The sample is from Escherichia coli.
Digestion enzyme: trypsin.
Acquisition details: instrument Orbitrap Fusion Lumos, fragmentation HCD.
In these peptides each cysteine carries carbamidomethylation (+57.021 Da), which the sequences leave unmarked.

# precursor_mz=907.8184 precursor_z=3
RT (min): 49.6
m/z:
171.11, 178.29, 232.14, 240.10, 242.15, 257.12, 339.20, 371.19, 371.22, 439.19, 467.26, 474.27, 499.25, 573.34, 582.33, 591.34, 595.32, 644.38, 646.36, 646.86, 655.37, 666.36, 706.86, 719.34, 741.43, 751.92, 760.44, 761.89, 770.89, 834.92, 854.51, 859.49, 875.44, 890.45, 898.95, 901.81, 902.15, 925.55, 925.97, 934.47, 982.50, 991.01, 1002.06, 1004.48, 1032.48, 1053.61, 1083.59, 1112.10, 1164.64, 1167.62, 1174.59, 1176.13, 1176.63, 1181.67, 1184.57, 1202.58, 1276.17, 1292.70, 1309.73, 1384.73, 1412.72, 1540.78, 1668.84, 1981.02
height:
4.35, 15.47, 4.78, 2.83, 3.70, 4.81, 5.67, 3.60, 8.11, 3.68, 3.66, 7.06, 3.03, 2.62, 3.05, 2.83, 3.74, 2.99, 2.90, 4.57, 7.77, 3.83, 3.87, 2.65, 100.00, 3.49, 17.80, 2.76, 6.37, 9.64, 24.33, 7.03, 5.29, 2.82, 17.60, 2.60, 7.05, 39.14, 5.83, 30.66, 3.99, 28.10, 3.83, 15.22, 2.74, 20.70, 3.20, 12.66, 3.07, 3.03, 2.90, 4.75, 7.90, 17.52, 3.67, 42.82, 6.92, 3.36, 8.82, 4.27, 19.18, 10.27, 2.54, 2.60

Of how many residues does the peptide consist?
Number of residues: 25.

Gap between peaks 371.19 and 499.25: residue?
For a gap of 128.06, the match is glutamine (Q), with residue mass 128.06.

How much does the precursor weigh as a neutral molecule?
M = (m/z − 1.00728) × 3 = 2720.433 Da.

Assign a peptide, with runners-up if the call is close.
AVAEQGYREPTPIQQQAIPAVLEGR - high, 99%

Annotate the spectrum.
232.14 is y(2) | 474.27 is y(4) | 573.34 is y(5) | 644.38 is y(6) | 741.43 is y(7) | 371.22 is y(7)²⁺ | 854.51 is y(8) | 925.55 is y(9) | 1053.61 is y(10) | 1181.67 is y(11) | 591.34 is y(11)²⁺ | 1309.73 is y(12) | 655.37 is y(12)²⁺ | 760.44 is y(14)²⁺ | 859.49 is y(16)²⁺ | 1002.06 is y(18)²⁺ | 1083.59 is y(19)²⁺ | 1112.10 is y(20)²⁺ | 1176.13 is y(21)²⁺ | 1276.17 is y(23)²⁺ | 171.11 is b(2) | 242.15 is b(3) | 371.19 is b(4) | 499.25 is b(5) | 719.34 is b(7) | 875.44 is b(8) | 1004.48 is b(9) | 1202.58 is b(11) | 1412.72 is b(13) | 706.86 is b(13)²⁺ | 1540.78 is b(14) | 770.89 is b(14)²⁺ | 1668.84 is b(15) | 834.92 is b(15)²⁺ | 898.95 is b(16)²⁺ | 934.47 is b(17)²⁺ | 1981.02 is b(18) | 991.01 is b(18)²⁺ | 1164.64 is y(11)-NH3 | 582.33 is y(11)-H2O²⁺ | 1292.70 is y(12)-NH3 | 646.36 is y(12)-H2O²⁺ | 751.92 is y(14)-NH3²⁺ | 1167.62 is y(21)-NH3²⁺ | 1184.57 is b(11)-H2O | 761.89 is b(14)-H2O²⁺ | 890.45 is b(16)-NH3²⁺ | 925.97 is b(17)-NH3²⁺ | 982.50 is b(18)-NH3²⁺ | 1174.59 is a(11) | 1384.73 is a(13) | 901.81 is parent-H2O³⁺ | 902.15 is parent-NH3³⁺ | 257.12 is internal QQ | 339.20 is internal PIQ | 467.26 is internal PIQQ | 595.32 is internal PIQQQ | 666.36 is internal PIQQQA | 646.86 is y(12)-H2O²⁺ M+1 | 1176.63 is y(21)²⁺ M+1